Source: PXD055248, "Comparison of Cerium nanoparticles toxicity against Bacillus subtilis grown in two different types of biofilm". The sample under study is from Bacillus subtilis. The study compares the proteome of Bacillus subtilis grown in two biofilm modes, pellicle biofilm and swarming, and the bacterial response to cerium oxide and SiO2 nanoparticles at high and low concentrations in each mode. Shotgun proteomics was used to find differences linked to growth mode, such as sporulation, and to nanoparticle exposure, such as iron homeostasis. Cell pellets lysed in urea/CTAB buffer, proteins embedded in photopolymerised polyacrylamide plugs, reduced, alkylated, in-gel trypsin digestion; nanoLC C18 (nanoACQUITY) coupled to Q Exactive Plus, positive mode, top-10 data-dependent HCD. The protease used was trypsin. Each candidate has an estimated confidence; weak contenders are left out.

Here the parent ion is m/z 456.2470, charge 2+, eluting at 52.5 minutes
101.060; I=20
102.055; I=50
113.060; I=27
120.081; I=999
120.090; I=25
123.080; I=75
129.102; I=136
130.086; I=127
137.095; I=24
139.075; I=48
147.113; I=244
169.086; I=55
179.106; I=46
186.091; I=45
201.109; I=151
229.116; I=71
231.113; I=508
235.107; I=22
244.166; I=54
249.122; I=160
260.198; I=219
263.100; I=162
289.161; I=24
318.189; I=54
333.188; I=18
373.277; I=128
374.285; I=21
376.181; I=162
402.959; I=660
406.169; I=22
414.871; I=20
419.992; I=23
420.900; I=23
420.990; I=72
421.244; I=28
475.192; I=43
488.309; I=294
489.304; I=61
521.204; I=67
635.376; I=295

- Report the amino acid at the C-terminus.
  Lysine, symbol K.

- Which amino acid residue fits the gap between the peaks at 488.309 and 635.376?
  A residue mass of 147.068, that of phenylalanine (F), matches the observed gap of 147.067.

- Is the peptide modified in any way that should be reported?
  No, none.

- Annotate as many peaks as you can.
  102.06 a1, 120.08 immonium F, 129.10 y1-18, 130.09 y1-17, 147.11 y1, 229.12 int. DL, 235.11 int. FD-28, 249.12 a2, 260.20 y2, 263.10 int. FD, 318.19 y5^2, 373.28 y3, 406.17 b3-18, 488.31 y4, 521.20 b4-18, 635.38 y5

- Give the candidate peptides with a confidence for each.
  EFFDLLK
P(correct): 0.98
Next best: none close

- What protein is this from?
  Carboxypeptidase 1 (ypwA, P50848), residues 9 to 15.

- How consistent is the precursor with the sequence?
  Theoretical m/z 456.2473; mass error -0.6 ppm.